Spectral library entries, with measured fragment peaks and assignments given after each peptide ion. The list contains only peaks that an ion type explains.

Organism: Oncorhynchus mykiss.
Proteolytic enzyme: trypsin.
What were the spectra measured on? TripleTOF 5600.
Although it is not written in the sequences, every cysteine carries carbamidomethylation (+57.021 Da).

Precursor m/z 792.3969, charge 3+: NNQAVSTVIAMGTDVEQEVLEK
229.091 <17> "b2"
240.099 <13> "internal EQ-H2O"
258.106 <11> "internal EQ"
258.142 <14> "y2-H2O"
276.158 <23> "y2"
340.123 <11> "b3-NH3"
357.151 <41> "b3"
389.240 <37> "y3"
411.161 <13> "b4-NH3"
428.186 <56> "b4"
486.218 <28> "internal VEQE"
488.314 <20> "y4"
510.229 <26> "b5-NH3"
527.255 <42> "b5"
617.346 <15> "y5"
680.317 <27> "y12-H2O^2"
697.323 <17> "b7-H2O"
698.312 <20> "b7-NH3"
715.332 <17> "b7"
728.383 <15> "y6-NH3"
745.403 <25> "y6"
796.397 <48> "b8-H2O"
797.385 <30> "b8-NH3"
814.403 <41> "b8"
874.445 <61> "y7"
927.496 <15> "b9"
973.520 <52> "y8"
998.538 <21> "b10"
1088.540 <42> "y9"
1189.582 <32> "y10"
1246.612 <100> "y11"
1359.653 <21> "y12-H2O"
1360.610 <13> "y12-NH3"
1377.657 <53> "y12"
1431.666 <12> "y13-NH3"
1448.684 <28> "y13"
Reliability: 0.99

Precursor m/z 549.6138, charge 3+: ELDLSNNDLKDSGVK
215.141 <45> "a2"
225.120 <16> "b2-H2O"
340.151 <37> "b3-H2O"
390.242 <30> "y4"
431.230 <12> "y8^2"
487.250 <22> "y5-H2O"
505.264 <25> "y5"
545.280 <37> "y10^2"
645.345 <25> "y12^2"
746.444 <25> "y7"
861.467 <20> "y8"
975.529 <21> "y9"
1089.559 <20> "y10"
1159.562 <12> "y11-NH3"
1176.578 <100> "y11"
1404.697 <62> "y13"
Reliability: 0.99

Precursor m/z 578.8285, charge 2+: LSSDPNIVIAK
201.124 <44> "b2"
212.104 <13> "internal PN"
218.151 <10> "y2"
270.145 <8> "b3-H2O"
325.188 <20> "internal PNI"
331.236 <11> "y3"
377.739 <12> "y7^2"
385.176 <3> "b4-H2O"
403.185 <10> "b4"
424.257 <15> "internal PNIV"
430.301 <15> "y4"
469.764 <3> "y9-H2O^2"
543.387 <5> "y5"
596.264 <2> "b6-H2O"
608.374 <4> "internal PNIVIA"
614.274 <7> "b6"
657.431 <9> "y6"
754.479 <100> "y7"
826.440 <7> "b8"
869.507 <18> "y8"
939.520 <3> "b9"
956.542 <96> "y9"
1025.558 <6> "y10-H2O"
1043.567 <78> "y10"
1156.660 <6> "prec"
Reliability: 0.90